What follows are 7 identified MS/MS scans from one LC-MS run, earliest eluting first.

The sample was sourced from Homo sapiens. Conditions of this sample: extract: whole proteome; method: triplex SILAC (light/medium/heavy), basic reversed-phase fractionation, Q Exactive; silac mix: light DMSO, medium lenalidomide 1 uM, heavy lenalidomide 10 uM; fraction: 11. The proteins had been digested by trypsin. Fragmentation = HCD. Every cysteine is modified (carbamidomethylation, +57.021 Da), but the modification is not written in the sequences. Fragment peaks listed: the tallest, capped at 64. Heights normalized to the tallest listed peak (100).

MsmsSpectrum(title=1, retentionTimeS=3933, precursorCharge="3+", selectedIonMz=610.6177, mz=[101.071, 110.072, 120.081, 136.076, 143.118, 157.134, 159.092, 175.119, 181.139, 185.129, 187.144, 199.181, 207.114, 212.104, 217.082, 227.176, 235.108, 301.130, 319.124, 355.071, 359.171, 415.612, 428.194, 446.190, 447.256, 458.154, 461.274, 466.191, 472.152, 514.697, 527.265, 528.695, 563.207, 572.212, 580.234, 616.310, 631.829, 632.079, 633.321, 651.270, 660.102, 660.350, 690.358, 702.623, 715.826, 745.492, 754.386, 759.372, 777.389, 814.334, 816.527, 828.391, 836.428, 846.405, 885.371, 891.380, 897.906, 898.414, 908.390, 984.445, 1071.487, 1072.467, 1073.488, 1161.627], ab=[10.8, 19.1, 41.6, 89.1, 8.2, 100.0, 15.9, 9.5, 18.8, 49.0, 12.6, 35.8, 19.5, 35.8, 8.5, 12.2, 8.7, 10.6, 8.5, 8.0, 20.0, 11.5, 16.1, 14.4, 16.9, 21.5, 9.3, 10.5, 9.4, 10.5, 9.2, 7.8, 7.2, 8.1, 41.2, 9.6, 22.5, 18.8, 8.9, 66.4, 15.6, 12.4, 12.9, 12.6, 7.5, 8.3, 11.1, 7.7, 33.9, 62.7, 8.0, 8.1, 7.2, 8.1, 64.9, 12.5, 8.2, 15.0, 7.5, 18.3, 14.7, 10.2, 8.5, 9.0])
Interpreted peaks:
- 175.119: y1 +R
- 466.191: y3 +MC
- 580.234: y4 +N
- 651.270: y5 +A
- 814.334: y6 +Y
- 885.371: y7 +A
- 984.445: y8 +V
- 185.129: b2 +AI
- 759.372: b7
- 846.405: b8 +S
- 563.207: y4-NH3
- 828.391: b8-H2O
- 157.134: a2
- 207.114: int(FS-CO)
- 212.104: int(PN)
- 217.082: int(SE)
- 235.108: int(FS)
- 359.171: int(PNF)
- 616.310: int(PNFSVA)
- 120.081: immonium F
- 136.076: immonium Y
ID: AISEPNFSVAYANMCR
Assignment confidence: high
Bonds covered: 9 of 15

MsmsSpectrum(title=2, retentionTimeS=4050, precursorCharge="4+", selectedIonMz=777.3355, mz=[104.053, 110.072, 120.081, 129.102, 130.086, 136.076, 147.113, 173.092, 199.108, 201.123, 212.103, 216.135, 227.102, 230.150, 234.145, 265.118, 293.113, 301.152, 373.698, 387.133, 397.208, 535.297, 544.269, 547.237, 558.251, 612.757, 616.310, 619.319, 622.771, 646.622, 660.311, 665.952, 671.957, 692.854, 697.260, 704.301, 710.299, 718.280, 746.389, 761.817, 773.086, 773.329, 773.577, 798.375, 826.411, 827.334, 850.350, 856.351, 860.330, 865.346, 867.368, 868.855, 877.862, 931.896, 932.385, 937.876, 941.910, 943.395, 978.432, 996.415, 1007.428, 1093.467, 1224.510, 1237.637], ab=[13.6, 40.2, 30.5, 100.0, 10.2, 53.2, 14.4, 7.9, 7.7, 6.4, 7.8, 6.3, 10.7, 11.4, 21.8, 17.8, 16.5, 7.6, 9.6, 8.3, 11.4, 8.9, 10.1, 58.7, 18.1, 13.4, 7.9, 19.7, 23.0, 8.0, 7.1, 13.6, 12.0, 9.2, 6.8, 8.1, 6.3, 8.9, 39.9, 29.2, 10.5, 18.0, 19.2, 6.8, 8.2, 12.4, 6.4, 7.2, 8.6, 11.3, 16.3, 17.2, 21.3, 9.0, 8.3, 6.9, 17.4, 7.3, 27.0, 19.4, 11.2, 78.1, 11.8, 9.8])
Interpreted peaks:
- 147.113: y1 +K
- 234.145: y2 +S
- 397.208: y3 +Y
- 199.108: y3^2
- 867.368: y6 +CYF
- 996.415: y7 +E
- 1093.467: y8 +P
- 547.237: y8^2
- 1224.510: y9 +M
- 612.757: y9^2
- 931.896: y14^2
- 710.299: y16^3 +HE
- 301.152: b3 +KGD
- 718.280: b6 +QCE
- 865.346: b7 +F
- 978.432: b8 +L
- 558.251: b9^2 +H
- 622.771: b10^2 +E
- 704.301: b11^2 +Y
- 761.817: b12^2 +D
- 827.334: b13^2 +M
- 877.862: b14^2 +T
- 941.910: b15^2 +K
- 1007.428: b16^2 +M
- 671.957: b16^3
- 129.102: y1-H2O
- 130.086: y1-NH3
- 216.135: y2-H2O
- 868.855: b14-H2O^2
- 227.102: int(PE)
- 230.150: int(TK)
- 265.118: int(EY-CO)
- 293.113: int(EY)
- 387.133: int(PEC)
- 697.260: int(PECYF)
- 860.330: int(PECYFY)
- 104.053: immonium M
- 110.072: immonium H
- 120.081: immonium F
- 136.076: immonium Y
ID: KGDQCEFLHEYDMTKMPECYFYSK
Assignment confidence: high
Bonds covered: 17 of 23

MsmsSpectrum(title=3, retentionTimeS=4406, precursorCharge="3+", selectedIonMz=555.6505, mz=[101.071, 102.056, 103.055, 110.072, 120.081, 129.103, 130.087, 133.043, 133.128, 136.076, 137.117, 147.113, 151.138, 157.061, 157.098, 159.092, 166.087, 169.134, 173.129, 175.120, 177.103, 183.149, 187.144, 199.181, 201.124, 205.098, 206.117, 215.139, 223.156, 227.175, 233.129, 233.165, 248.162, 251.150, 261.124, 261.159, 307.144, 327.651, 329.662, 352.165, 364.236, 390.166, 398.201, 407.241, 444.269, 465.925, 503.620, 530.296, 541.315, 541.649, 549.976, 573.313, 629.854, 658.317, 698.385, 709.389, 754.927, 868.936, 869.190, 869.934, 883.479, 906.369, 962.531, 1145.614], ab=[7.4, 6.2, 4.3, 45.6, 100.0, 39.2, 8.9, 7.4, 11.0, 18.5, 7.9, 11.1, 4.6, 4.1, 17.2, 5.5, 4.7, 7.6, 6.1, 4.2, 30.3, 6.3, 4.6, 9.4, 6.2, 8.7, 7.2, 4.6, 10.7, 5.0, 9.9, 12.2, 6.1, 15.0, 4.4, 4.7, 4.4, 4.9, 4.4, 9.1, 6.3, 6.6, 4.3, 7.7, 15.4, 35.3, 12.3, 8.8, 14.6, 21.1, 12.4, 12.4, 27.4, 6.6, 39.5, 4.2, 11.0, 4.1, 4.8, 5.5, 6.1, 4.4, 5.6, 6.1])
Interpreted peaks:
- 147.113: y1 +K
- 248.162: y2 +T
- 444.269: y7^2
- 1145.614: y9 +EE
- 573.313: y9^2
- 629.854: y10^2 +I
- 698.385: y11^2 +H
- 465.925: y11^3
- 754.927: y12^2 +L
- 503.620: y12^3
- 157.098: b1 +[Carbamyl]-L
- 407.241: b3 +LH
- 709.389: b11^2
- 130.087: y1-NH3
- 129.103: a1
- 549.976: prec-NH3^3
- 364.236: int(LHI)
- 101.071: immonium Q
- 102.056: immonium E
- 110.072: immonium H
ID: [Carbamyl]-LLHIEELRELQTK
Assignment confidence: high
Bonds covered: 7 of 12

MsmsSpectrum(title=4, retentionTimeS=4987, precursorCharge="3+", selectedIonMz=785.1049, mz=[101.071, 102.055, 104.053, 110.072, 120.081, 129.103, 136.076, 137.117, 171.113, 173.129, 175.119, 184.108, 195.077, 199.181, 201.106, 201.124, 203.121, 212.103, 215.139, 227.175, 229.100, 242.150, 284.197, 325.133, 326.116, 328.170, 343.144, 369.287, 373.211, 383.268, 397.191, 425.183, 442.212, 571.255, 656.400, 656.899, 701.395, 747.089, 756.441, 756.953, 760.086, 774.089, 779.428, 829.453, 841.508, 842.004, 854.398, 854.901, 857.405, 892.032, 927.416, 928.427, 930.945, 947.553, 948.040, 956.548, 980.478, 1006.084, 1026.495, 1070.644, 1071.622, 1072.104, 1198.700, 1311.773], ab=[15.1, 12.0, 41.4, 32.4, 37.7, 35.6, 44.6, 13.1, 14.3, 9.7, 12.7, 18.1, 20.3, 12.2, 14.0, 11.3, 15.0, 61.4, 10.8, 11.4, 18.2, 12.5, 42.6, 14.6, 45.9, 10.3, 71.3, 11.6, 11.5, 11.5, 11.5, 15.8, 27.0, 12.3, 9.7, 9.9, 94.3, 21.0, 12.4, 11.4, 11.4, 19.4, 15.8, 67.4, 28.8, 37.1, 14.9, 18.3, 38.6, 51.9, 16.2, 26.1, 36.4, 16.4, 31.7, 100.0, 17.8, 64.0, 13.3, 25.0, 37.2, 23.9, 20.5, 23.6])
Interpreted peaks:
- 175.119: y1 +R
- 701.395: y6
- 829.453: y7 +Q
- 1070.644: y9 +LK
- 1198.700: y10 +Q
- 1311.773: y11 +L
- 656.400: y11^2
- 756.441: y13^2 +TV
- 841.508: y15^2 +LG
- 892.032: y16^2 +T
- 956.548: y17^2 +E
- 1006.084: y18^2 +V
- 747.089: y20^3 +PM
- 212.103: b2 +NP
- 343.144: b3 +M
- 442.212: b4 +V
- 571.255: b5 +E
- 947.553: y17-H2O^2
- 948.040: y17-NH3^2
- 195.077: b2-NH3
- 325.133: b3-H2O
- 326.116: b3-NH3
- 425.183: b4-NH3
- 184.108: a2
- 779.428: prec-NH3^3
- 171.113: int(LG)
- 173.129: int(TV-CO)
- 201.106: int(PM-CO)
- 201.124: int(TV)
- 215.139: int(TL)
- 229.100: int(PM)
- 242.150: int(LQ)
- 328.170: int(PMV)
- 373.211: int(TLGT)
- 101.071: immonium Q
- 102.055: immonium E
- 104.053: immonium M
- 656.899: y11^2+i
- 842.004: y15^2+i
ID: NPMVETLGTVLQLKQPLNTTR
Assignment confidence: high
Bonds covered: 13 of 20

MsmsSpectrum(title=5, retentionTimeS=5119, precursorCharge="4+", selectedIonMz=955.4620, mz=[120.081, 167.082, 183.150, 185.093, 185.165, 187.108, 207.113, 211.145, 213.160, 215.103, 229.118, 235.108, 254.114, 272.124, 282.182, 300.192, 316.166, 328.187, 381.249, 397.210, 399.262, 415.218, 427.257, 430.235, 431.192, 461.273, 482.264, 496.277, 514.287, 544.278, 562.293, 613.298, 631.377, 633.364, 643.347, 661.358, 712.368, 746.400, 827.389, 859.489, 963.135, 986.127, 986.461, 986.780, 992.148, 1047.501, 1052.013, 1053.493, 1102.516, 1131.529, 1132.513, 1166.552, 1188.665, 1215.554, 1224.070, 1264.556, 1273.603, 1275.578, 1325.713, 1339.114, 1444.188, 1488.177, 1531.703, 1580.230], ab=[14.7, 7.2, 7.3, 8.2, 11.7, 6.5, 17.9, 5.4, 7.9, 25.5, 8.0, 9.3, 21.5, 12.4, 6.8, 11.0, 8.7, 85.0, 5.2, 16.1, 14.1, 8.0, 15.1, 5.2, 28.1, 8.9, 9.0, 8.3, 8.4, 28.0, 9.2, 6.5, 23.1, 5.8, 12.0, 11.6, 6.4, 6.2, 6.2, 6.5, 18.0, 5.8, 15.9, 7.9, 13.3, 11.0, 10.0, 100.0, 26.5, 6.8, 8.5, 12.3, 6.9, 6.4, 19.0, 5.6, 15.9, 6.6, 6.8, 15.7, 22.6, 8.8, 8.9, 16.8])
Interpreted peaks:
- 461.273: y4
- 631.377: y6 +GI
- 746.400: y7 +D
- 859.489: y8 +L
- 1188.665: y11 +SEI
- 1325.713: y12 +H
- 1052.013: y20^2
- 1166.552: y22^2 +ND
- 1224.070: y23^2 +D
- 1273.603: y24^2 +V
- 1339.114: y25^2 +M
- 1444.188: y27^2 +PI
- 963.135: y27^3
- 992.148: y28^3 +S
- 1053.493: y30^3 +PS
- 1102.516: y31^3 +F
- 1131.529: y32^3 +S
- 215.103: b2 +VD
- 328.187: b3 +L
- 427.257: b4 +V
- 514.287: b5 +S
- 661.358: b6 +F
- 712.368: y13-NH3^2
- 1215.554: y23-NH3^2
- 496.277: b5-H2O
- 643.347: b6-H2O
- 187.108: a2
- 300.192: a3
- 399.262: a4
- 633.364: a6
- 167.082: int(PS-H2O)
- 183.150: int(PI-CO)
- 185.093: int(PS)
- 185.165: int(LV-CO)
- 207.113: int(SF-CO)
- 211.145: int(PI)
- 213.160: int(LV)
- 229.118: int(DL)
- 235.108: int(SF)
- 254.114: int(PSS-H2O)
- 272.124: int(PSS)
- 415.218: int(DLVS)
- 482.264: int(PSSPI)
- 120.081: immonium F
ID: VDLVSFPSSPIMVDNDSSGTSDKDHSEILDGISNIK
Assignment confidence: high
Bonds covered: 18 of 35

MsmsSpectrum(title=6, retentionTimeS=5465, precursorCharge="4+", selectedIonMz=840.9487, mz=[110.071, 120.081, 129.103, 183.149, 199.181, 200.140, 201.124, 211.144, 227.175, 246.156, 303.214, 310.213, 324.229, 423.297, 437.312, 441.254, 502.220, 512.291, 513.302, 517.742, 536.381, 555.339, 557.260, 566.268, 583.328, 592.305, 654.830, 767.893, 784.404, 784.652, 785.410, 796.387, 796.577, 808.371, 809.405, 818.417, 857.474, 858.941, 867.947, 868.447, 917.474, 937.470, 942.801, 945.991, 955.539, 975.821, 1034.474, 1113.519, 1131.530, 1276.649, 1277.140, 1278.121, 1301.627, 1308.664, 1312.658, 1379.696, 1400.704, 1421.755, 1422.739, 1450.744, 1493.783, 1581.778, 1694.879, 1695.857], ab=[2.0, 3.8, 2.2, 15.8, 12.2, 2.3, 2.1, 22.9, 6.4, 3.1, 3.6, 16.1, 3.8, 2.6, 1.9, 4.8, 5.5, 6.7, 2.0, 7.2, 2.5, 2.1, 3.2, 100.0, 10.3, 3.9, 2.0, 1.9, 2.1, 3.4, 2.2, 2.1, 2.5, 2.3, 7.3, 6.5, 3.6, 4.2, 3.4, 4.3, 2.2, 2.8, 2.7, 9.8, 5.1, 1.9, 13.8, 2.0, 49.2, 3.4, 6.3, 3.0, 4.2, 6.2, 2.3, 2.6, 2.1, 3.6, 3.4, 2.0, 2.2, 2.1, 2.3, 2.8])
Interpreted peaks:
- 303.214: y2 +RK
- 592.305: y5 +SSD
- 1034.474: y9
- 517.742: y9^2
- 1131.530: y10 +P
- 566.268: y10^2
- 1301.627: y12 +GI
- 1400.704: y13 +V
- 1276.649: y24^2
- 784.404: y30^4
- 227.175: b2 +LL
- 324.229: b3 +P
- 437.312: b4 +L
- 536.381: b5 +V
- 129.103: y1-H2O
- 1113.519: y10-H2O
- 557.260: y10-H2O^2
- 199.181: a2
- 183.149: int(LP-CO)
- 201.124: int(LS)
- 211.144: int(LP)
- 310.213: int(PLV)
- 423.297: int(LPLV)
- 441.254: int(PLVM)
- 512.291: int(PLVMA)
- 583.328: int(PLVMAA)
- 110.071: immonium H
- 784.652: y30^4+i
- 1277.140: y24^2+i
ID: LLPLVMAAPLSMEHGTVTVVGIPPETDSSDRK
Assignment confidence: fairly high
Bonds covered: 11 of 31

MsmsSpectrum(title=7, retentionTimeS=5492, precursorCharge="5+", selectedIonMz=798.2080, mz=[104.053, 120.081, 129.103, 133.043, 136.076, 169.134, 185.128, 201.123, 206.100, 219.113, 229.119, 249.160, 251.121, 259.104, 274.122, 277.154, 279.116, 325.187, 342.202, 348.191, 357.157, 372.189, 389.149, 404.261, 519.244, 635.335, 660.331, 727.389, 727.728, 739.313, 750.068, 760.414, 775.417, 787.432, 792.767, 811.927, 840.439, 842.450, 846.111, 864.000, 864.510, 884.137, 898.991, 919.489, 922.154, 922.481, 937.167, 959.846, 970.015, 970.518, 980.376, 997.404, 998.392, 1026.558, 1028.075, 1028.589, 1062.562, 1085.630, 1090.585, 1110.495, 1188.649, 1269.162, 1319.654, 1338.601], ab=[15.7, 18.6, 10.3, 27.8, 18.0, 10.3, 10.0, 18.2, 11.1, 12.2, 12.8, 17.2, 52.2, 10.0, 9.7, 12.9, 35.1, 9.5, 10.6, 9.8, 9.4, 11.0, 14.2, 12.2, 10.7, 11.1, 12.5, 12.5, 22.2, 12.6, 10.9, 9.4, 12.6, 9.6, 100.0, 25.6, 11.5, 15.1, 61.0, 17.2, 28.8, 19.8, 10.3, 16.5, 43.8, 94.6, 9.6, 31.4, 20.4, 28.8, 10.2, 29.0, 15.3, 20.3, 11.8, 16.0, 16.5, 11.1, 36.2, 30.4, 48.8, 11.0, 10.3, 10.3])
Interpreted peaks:
- 404.261: y3 +TRK
- 811.927: y13^2
- 919.489: y15^2 +SK
- 970.015: y16^2 +T
- 1026.558: y17^2 +L
- 1090.585: y19^2 +GA
- 727.389: y19^3
- 760.414: y20^3 +V
- 1188.649: y21^2 +P
- 792.767: y21^3
- 846.111: y22^3 +C
- 922.154: y24^3 +DI
- 959.846: y25^3 +I
- 279.116: b2 +MF
- 739.313: b6
- 997.404: b9 +SGN
- 1110.495: b10 +I
- 1338.601: b12 +ID
- 129.103: y1-H2O
- 980.376: b9-NH3
- 251.121: a2
- 185.128: int(AL)
- 201.123: int(LS)
- 219.113: int(AF)
- 229.119: int(ID)
- 259.104: int(SGN)
- 274.122: int(IC)
- 325.187: int(PVGA)
- 342.202: int(IID)
- 357.157: int(CPV)
- 372.189: int(LSGN)
- 389.149: int(DIC)
- 104.053: immonium M
- 120.081: immonium F
- 133.043: immonium C(cam)
- 136.076: immonium Y
- 727.728: y19^3+i
- 922.481: y24^3+i
- 970.518: y16^2+i
ID: MFMSELSGNIIDICPVGALTSKPYAFTARPWETRK
Assignment confidence: fairly high
Bonds covered: 15 of 34